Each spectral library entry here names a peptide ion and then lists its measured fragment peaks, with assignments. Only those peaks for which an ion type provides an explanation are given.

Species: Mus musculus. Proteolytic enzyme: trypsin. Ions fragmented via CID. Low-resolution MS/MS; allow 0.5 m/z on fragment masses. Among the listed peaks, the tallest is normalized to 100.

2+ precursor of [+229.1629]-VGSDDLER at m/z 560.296
-----
175.20 | 13% <y(1)>;
301.33 | 4% <a(1)>;
329.28 | 10% <b(1)>;
386.28 | 4% <b(2)>;
417.27 | 75% <y(3)>;
418.16 | 8% <y(3) isotope>;
473.20 | 3% <b(3)>;
532.26 | 60% <y(4)>;
533.10 | 3% <y(4) isotope>;
551.37 | 55% <p-18^2>;
588.22 | 48% <b(4)>;
589.28 | 6% <b(4) isotope>;
703.26 | 100% <b(5)>;
704.42 | 11% <b(5) isotope>;
791.30 | 14% <y(7)>;
798.32 | 5% <b(6)-18>;
816.23 | 13% <b(6)>;
817.34 | 4% <b(6) isotope>;
945.40 | 41% <b(7)>
-----
Probability: 0.99

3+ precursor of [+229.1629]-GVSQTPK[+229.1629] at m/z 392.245
-----
237.18 | 54% <y(2)^2 or b(3)^2>;
287.69 | 6% <y(3)^2>;
351.76 | 100% <y(4)^2 or b(5)^2>;
473.23 | 52% <y(2) or b(3)>;
601.15 | 8% <b(4)>;
702.26 | 19% <y(4) or b(5)>
-----
Probability: 0.95

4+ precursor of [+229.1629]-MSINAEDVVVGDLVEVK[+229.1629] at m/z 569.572
-----
376.23 | 49% <y(1)>;
377.35 | 9% <y(1) isotope>;
475.29 | 22% <y(2)>;
476.12 | 7% <y(2) isotope>;
495.04 | 78% <y(7)^2>;
544.20 | 39% <y(8)^2>;
545.28 | 99% <b(8)^2>;
593.61 | 31% <y(9)^2>;
594.74 | 100% <b(9)^2>;
604.18 | 23% <y(3)>;
605.13 | 7% <y(3) isotope>;
643.43 | 13% <y(10)^2>;
644.77 | 58% <b(10)^2>;
836.80 | 18% <b(14)^2>
-----
Probability: 0.99

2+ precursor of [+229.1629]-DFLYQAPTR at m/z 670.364
-----
345.21 | 64% <b(1)>;
373.13 | 30% <y(3)>;
444.27 | 18% <y(4)>;
464.22 | 15% <a(2)>;
492.26 | 29% <b(2)>;
572.42 | 27% <y(5)>;
605.27 | 51% <b(3)>;
661.14 | 43% <p-18^2>;
735.23 | 38% <y(6)>;
848.41 | 40% <y(7)>;
896.34 | 64% <b(5)>;
967.44 | 100% <b(6)>;
968.41 | 8% <b(6) isotope>;
995.41 | 80% <y(8)>;
996.37 | 16% <y(8) isotope>;
1165.46 | 11% <b(8)>
-----
Probability: 0.99